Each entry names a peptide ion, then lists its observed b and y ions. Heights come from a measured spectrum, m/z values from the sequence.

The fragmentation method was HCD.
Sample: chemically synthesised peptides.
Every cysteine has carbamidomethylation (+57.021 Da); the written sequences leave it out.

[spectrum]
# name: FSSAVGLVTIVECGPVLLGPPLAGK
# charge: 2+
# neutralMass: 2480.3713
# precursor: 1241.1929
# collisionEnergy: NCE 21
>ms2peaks
[639.3824, 100.00] <y7>
[1506.8348, 67.38] <y15>
[1407.7665, 51.90] <y14>
[582.3610, 41.82] <y6>
[1118.6932, 41.33] <y12>
[752.4665, 39.36] <y8>
[1720.9666, 37.99] <y17>
[1278.7239, 29.10] <y13>
[761.4192, 28.20] <b8>
[1843.0034, 25.68] <b18>
[975.5510, 25.51] <b10>
[1061.6718, 24.84] <y11>
[1074.6194, 20.50] <b11>
[865.5505, 19.81] <y9>
[662.3508, 19.32] <b7>
[1619.9189, 14.48] <y16>
[1363.6926, 13.42] <b13>
[1820.0350, 13.00] <y18>
[1203.6620, 12.04] <b12>
[862.4669, 11.84] <b9>
[275.1714, 11.73] <y3>
[1729.9193, 11.65] <b17>
[1900.0249, 10.81] <b19>
[1420.7141, 10.00] <b14>
[204.1343, 9.05] <y2>
[1616.8352, 8.35] <b16>
[1990.1405, 6.88] <y20>
[492.2453, 6.66] <b5>
[995.5739, 4.79] <y20++>
[485.3082, 4.51] <y5>
[1045.1082, 3.52] <y21++>
[1997.0776, 3.49] <b20>
[549.2667, 2.90] <b6>

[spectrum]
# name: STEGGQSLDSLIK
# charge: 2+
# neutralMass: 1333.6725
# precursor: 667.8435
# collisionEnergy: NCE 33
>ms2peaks
[1017.5575, 100.00] <y10>
[775.4560, 86.28] <y7>
[189.0870, 84.72] <b2>
[147.1128, 65.43] <y1>
[460.3130, 58.74] <y4>
[575.3399, 56.64] <y5>
[260.1969, 42.04] <y2>
[1146.6001, 41.55] <y11>
[688.4240, 33.81] <y6>
[960.5360, 32.40] <y9>
[373.2809, 14.28] <y3>
[903.5146, 12.94] <y8>
[375.1510, 8.54] <b4>
[318.1296, 7.56] <b3>
[560.2311, 4.28] <b6>
[432.1725, 4.25] <b5>
[573.8037, 3.14] <y11++>
[452.2609, 2.51] <y8++>
[624.3275, 2.17] <y12++>
[647.2631, 1.70] <b7>
[962.4061, 1.06] <b10>
[875.3741, 0.71] <b9>
[1247.6478, 0.64] <y12>
[760.3472, 0.61] <b8>
[1075.4902, 0.50] <b11>

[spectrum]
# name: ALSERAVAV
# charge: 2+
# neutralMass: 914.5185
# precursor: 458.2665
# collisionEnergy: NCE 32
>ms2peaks
[731.4046, 100.00] <y7>
[727.4097, 19.86] <b7>
[189.1234, 16.05] <y2>
[118.0863, 14.34] <y1>
[185.1284, 12.16] <b2>
[798.4468, 11.85] <b8>
[628.3413, 10.17] <b6>
[644.3726, 5.99] <y6>
[557.3042, 4.46] <b5>
[844.4887, 3.72] <y8>
[515.3300, 3.68] <y5>
[272.1605, 0.71] <b3>
[279.1557, 0.43] <b5++>
[364.2085, 0.40] <b7++>
[422.7480, 0.40] <y8++>

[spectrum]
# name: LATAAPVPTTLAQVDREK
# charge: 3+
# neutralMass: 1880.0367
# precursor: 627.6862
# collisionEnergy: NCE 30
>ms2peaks
[629.3435, 100.00] <y11++>
[727.4041, 78.03] <y13++>
[185.1284, 29.17] <b2>
[762.9227, 29.08] <y14++>
[1257.6797, 23.06] <y11>
[848.9650, 18.24] <y16++>
[798.4412, 13.02] <y15++>
[286.1761, 9.42] <b3>
[845.4476, 8.59] <y7>
[147.1128, 7.30] <y1>
[774.4105, 6.85] <y6>
[884.4836, 6.29] <y17++>
[678.8777, 5.87] <y12++>
[357.2133, 5.09] <b4>
[432.2565, 4.61] <y3>
[428.2504, 4.32] <b5>
[547.2834, 3.34] <y4>
[1059.5793, 3.08] <y9>
[646.3519, 2.81] <y5>
[1453.8009, 2.11] <y13>
[1160.6270, 2.11] <y10>
[958.5316, 2.09] <y8>
[530.2933, 1.73] <y9++>
[479.7694, 1.67] <y8++>
[423.2274, 1.50] <y7++>

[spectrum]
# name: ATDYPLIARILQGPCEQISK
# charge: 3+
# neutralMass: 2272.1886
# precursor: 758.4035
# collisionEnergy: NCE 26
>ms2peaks
[912.0140, 100.00] <y16++>
[288.1190, 21.72] <b3>
[1051.0592, 18.55] <y18++>
[993.5457, 9.52] <y17++>
[750.4036, 8.86] <y13++>
[451.1823, 7.53] <b4>
[863.4876, 7.19] <y15++>
[173.0921, 7.04] <b2>
[806.9456, 6.26] <y14++>
[918.4349, 6.08] <y8>
[714.8850, 2.78] <y12++>
[861.4135, 2.53] <y7>
[234.1448, 2.42] <y2>
[1046.4935, 2.27] <y9>
[459.7211, 2.09] <y8++>
[431.2104, 1.71] <y7++>
[557.8164, 1.43] <b10++>
[774.4033, 1.32] <b7>
[147.1128, 1.25] <y1>
[548.2351, 1.22] <b5>
[523.7504, 1.20] <y9++>
[501.2744, 1.08] <b9++>
[1101.5830, 0.92] <y19++>
[1114.6255, 0.86] <b10>
[678.3877, 0.51] <b12++>
[1412.7897, 0.51] <b13>
[614.3585, 0.49] <b11++>
[661.3192, 0.49] <b6>
[347.2289, 0.48] <y3>
[1227.7096, 0.40] <b11>
[475.2875, 0.39] <y4>
[845.4404, 0.36] <b8>

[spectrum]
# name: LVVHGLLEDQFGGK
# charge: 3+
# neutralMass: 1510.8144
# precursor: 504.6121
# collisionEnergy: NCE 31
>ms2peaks
[619.3926, 100.00] <b6>
[651.3097, 79.20] <y6>
[408.2242, 70.12] <y4>
[780.3522, 64.31] <y7>
[261.1557, 61.72] <y3>
[600.8040, 59.47] <y11++>
[506.3085, 43.09] <b5>
[732.4767, 32.74] <b7>
[1063.5419, 32.35] <y10>
[536.2827, 25.85] <y5>
[650.3383, 24.44] <y12++>
[893.4363, 20.45] <y8>
[204.1343, 19.70] <y2>
[213.1598, 19.24] <b2>
[699.8724, 14.94] <y13++>
[147.1128, 9.93] <y1>
[861.5193, 9.78] <b8>
[449.2871, 8.25] <b4>
[976.5462, 8.25] <b9>
[1006.5204, 5.82] <y9>
[310.2000, 3.92] <b6++>
[1104.6047, 3.43] <b10>
[488.7767, 3.40] <b9++>
[253.6579, 2.46] <b5++>
[1200.6007, 2.07] <y11>
[447.2218, 2.06] <y8++>
[431.2633, 1.91] <b8++>
[326.1585, 1.87] <y6++>
[225.1472, 1.12] <b4++>
[268.6450, 1.09] <y5++>
[366.7420, 0.72] <b7++>
[390.6798, 0.72] <y7++>
[552.8060, 0.69] <b10++>
[312.2282, 0.65] <b3>
[204.6157, 0.59] <y4++>

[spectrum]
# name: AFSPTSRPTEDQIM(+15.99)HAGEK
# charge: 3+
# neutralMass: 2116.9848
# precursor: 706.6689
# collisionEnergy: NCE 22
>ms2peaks
[906.9309, 100.00] <y16++>
[950.4469, 86.95] <y17++>
[219.1128, 24.66] <b2>
[306.1448, 24.03] <b3>
[688.3083, 8.40] <y6>
[858.4045, 6.35] <y15++>
[686.3141, 6.06] <y12++>
[986.4469, 4.10] <b18++>
[465.2291, 2.16] <y8++>
[522.7426, 2.11] <y9++>
[807.8807, 1.79] <y14++>
[1189.5483, 1.72] <b11>
[801.3923, 1.36] <y7>
[147.1128, 1.02] <y1>

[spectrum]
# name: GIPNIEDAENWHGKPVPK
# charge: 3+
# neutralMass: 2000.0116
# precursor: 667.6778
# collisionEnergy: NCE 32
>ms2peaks
[244.1656, 100.00] <y2>
[753.8704, 61.87] <y13++>
[867.4339, 61.28] <y15++>
[810.4125, 57.71] <y14++>
[915.9603, 41.09] <y16++>
[689.3491, 38.48] <y12++>
[625.4032, 22.50] <y6>
[631.8356, 22.08] <y11++>
[440.2867, 21.13] <y4>
[762.4621, 12.88] <y7>
[171.1128, 11.61] <b2>
[381.7347, 10.79] <y7++>
[147.1128, 6.12] <y1>
[1062.5844, 5.05] <y9>
[596.3171, 4.81] <y10++>
[531.7958, 3.59] <y9++>

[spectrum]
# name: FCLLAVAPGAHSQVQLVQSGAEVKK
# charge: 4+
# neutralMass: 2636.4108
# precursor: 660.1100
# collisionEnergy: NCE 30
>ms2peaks
[308.1064, 100.00] <b2>
[932.0078, 70.17] <y18++>
[718.4094, 49.37] <y7>
[421.1904, 49.10] <b3>
[846.4680, 48.97] <y8>
[967.5264, 26.73] <y19++>
[945.5364, 25.90] <y9>
[631.3774, 21.15] <y6>
[275.2078, 18.74] <y2>
[1052.5791, 18.33] <y21++>
[147.1128, 16.15] <y1>
[605.3116, 14.99] <b5>
[374.2762, 12.68] <y3>
[621.6743, 12.19] <y18+++>
[704.3800, 12.05] <b6>
[1058.6205, 11.27] <y10>
[819.4521, 9.72] <y15++>
[883.4814, 9.06] <y17++>
[534.2745, 9.01] <b4>
[1017.0605, 8.63] <y20++>
[645.3533, 7.99] <y19+++>
[790.4061, 6.45] <b15++>
[775.4171, 6.43] <b7>
[1186.6790, 5.30] <y11>
[846.9481, 5.19] <b16++>
[574.3559, 4.82] <y5>
[676.8427, 4.79] <b13++>
[726.3768, 4.00] <b14++>
[473.2718, 3.85] <y9++>
[529.8138, 3.08] <y10++>
[503.3188, 2.94] <y4>

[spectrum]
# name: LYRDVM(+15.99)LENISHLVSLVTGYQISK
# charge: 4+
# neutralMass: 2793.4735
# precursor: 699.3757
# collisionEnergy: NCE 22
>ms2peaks
[695.3723, 100.00] <y6>
[796.4199, 71.53] <y7>
[950.5035, 50.98] <b16++>
[700.7101, 47.53] <b18+++>
[1000.0377, 29.59] <b17++>
[398.7136, 28.27] <y7++>
[894.4704, 27.98] <y23+++>
[893.9614, 25.76] <b15++>
[1001.0544, 20.15] <y18++>
[895.4883, 15.39] <y8>
[667.0275, 14.20] <b17+++>
[850.4454, 13.23] <b14++>
[638.3508, 12.27] <y5>
[448.2478, 10.18] <y8++>
[596.3101, 8.48] <b15+++>
[667.7054, 7.75] <y18+++>
[879.9911, 5.61] <y16++>
[518.7603, 4.81] <b8++>
[634.0048, 4.00] <b16+++>
[234.1448, 3.91] <y2>
[147.1128, 3.73] <y1>
[800.9113, 3.56] <b13++>
[907.4706, 3.42] <b7>
[348.1898, 3.02] <y6++>
[347.2289, 3.00] <y3>
[567.2994, 2.44] <b14+++>
[475.2875, 2.21] <y4>